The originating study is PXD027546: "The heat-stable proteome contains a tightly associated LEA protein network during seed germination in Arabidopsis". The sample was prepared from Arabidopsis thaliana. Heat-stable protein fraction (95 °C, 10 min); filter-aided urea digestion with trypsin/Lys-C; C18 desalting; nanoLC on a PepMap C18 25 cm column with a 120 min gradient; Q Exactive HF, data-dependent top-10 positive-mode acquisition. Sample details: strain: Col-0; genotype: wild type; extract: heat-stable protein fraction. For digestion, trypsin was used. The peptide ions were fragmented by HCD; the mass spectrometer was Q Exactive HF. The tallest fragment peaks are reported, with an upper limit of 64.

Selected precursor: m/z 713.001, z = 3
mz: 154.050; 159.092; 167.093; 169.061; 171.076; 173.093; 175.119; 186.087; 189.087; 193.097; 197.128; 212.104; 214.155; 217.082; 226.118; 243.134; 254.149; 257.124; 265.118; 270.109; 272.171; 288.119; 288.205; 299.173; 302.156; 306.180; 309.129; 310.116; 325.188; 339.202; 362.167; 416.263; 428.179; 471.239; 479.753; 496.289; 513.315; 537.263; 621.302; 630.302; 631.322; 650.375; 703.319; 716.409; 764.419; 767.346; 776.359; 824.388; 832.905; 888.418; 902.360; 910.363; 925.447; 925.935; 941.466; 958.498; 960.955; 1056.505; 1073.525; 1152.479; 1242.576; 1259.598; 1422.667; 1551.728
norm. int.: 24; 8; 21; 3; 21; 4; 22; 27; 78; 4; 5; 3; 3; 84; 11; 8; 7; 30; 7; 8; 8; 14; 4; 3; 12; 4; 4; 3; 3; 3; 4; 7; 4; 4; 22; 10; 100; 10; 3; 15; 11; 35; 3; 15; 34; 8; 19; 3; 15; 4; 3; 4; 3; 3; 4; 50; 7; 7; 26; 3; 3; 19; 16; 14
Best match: SEAGQIEYWDH[+57.0215]NHPQLR (good, 90%)
PTMs: carbamidomethylation on H11; Calculated mass: 2135.9773 Da; Share of listed intensity explained: 80%; Cleavages seen: 14 of 16; Observed mass: 2135.981 Da; Order taken from the database: S1-E2, G4-Q5
Marked peaks: 175.119 -> y1; 288.205 -> y2; 416.263 -> y3; 513.315 -> y4; 650.375 -> y5; 764.419 -> y6; 958.498 -> y7; 479.753 -> y7^2; 1073.525 -> y8; 537.263 -> y8^2; 1259.598 -> y9; 630.302 -> y9^2; 1422.667 -> y10; 776.359 -> y11^2; 832.905 -> y12^2; 925.447 -> y14^2; 960.955 -> y15^2; 217.082 -> b2; 288.119 -> b3; 496.289 -> y4-17; 941.466 -> y7-17; 471.239 -> y7-17^2; 1056.505 -> y8-17; 1242.576 -> y9-17; 621.302 -> y9-18^2; 703.319 -> y10-17^2; 767.346 -> y11-18^2; 824.388 -> y12-17^2; 888.418 -> y13-17^2; 270.109 -> b3-18; 189.087 -> a2; 186.087 -> internal-GQ; 226.118 -> internal-PQ; 243.134 -> internal-IE; 257.124 -> internal-AGQ; 299.173 -> internal-GQI; 309.129 -> internal-H[+57.0215]N; 310.116 -> internal-DH[+57.0215]; 339.202 -> internal-PQL; 159.092 -> imm. W